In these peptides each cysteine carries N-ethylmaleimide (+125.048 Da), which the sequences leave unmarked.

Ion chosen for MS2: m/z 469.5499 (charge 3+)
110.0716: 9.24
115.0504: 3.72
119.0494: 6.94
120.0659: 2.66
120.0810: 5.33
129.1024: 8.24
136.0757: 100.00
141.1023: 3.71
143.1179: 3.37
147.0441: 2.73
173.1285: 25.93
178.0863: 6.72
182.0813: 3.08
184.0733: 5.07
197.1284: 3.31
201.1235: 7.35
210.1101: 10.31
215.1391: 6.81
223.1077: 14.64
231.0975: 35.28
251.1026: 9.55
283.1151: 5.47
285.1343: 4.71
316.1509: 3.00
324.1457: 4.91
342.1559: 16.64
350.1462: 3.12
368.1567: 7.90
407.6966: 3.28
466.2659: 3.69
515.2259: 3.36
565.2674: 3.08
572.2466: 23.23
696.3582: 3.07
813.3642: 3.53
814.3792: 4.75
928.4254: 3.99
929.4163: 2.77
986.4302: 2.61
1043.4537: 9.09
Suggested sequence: YSIDNK(+114.04)GFHPD (confidence 0.99)
Share of listed intensity explained: 75%; Bond coverage: 8 of 10; Source protein: Peptide transporter family 1 (pept-1, Q21219); Residues: 816-826; Neutral mass: 1405.628 Da; Order not fixed by the main ion series: Y1-S2, P10-D11
Peak identities: 110.07 immonium H; 120.08 immonium F; 136.08 immonium Y; 173.13 int(SI-CO); 201.12 int(SI); 223.11 a2; 231.10 y2; 251.10 b2; 285.13 int(FH); 316.15 int(SID); 342.16 int(GFH); 350.15 y3-H2O; 368.16 y3; 407.70 y6^2+; 515.23 y4; 572.25 y5; 814.38 y6; 928.43 y7; 1043.45 y8

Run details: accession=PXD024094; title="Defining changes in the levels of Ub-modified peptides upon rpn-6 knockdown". The biological source of the sample is Caenorhabditis elegans. Sample conditions: material: whole worms; genotype: wild type; time: day 5 of adulthood; extract: diGly (K-ε-GG) peptide enrichment; treatment: rpn-6 RNAi. Peptides were generated by digestion with trypsin. These are HCD spectra acquired on Q Exactive HF.